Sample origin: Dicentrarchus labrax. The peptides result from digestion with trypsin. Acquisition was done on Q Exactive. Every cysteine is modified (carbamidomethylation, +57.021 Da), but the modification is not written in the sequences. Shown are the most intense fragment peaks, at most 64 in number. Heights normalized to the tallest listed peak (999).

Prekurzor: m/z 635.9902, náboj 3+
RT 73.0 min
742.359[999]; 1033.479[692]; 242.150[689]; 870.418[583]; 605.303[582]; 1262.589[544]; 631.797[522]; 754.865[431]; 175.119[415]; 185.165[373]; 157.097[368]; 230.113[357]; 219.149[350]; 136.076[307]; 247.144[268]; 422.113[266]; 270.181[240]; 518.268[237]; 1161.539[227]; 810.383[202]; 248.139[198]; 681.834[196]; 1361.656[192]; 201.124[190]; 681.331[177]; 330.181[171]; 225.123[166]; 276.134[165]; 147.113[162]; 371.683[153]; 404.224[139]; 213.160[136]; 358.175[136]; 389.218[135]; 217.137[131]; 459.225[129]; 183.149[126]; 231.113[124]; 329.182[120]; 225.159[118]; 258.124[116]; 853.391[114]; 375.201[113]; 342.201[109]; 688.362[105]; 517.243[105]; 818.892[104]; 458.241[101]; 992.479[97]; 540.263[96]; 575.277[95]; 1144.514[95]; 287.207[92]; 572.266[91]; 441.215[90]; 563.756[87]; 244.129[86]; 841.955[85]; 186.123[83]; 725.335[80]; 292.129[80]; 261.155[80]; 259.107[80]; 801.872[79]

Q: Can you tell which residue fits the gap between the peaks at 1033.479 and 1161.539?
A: Gap of 128.060 observed, consistent with residue mass 128.059 for glutamine (Q).

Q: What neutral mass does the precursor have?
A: Computed: 1904.949 Da. Method: (m/z − 1.00728) × 3.

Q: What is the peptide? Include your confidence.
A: GVIQFVTQYQHSNTQR
ID confidence: high, 99%

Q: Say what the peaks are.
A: 136.076: Imm-Y, 157.097: b2, 175.119: y1, 185.165: int. VI-CO, 201.124: int. VT, 213.160: int. VI, 219.149: int. FV-CO, 230.113: int. TQ, 242.150: int. IQ, 247.144: int. FV, 248.139: int. QF-CO, 270.181: b3, 276.134: int. QF, 292.129: int. QY, 329.182: int. VTQ, 371.683: y6 2+, 375.201: int. QFV, 389.218: int. IQF, 404.224: y3, 517.243: y8 2+, 518.268: y4, 572.266: y9-H2O 2+, 605.303: y5, 631.797: y10 2+, 681.331: y11 2+, 681.834: y11 2+ isotope, 725.335: y6-NH3, 742.359: y6, 754.865: y12 2+, 810.383: y13-NH3 2+, 818.892: y13 2+, 853.391: y7-NH3, 870.418: y7, 1033.479: y8, 1144.514: y9-NH3, 1161.539: y9, 1262.589: y10, 1361.656: y11

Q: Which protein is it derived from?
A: Protein transport protein SEC23 (sec23b, A0A8C4IAY9), residues 478 to 493.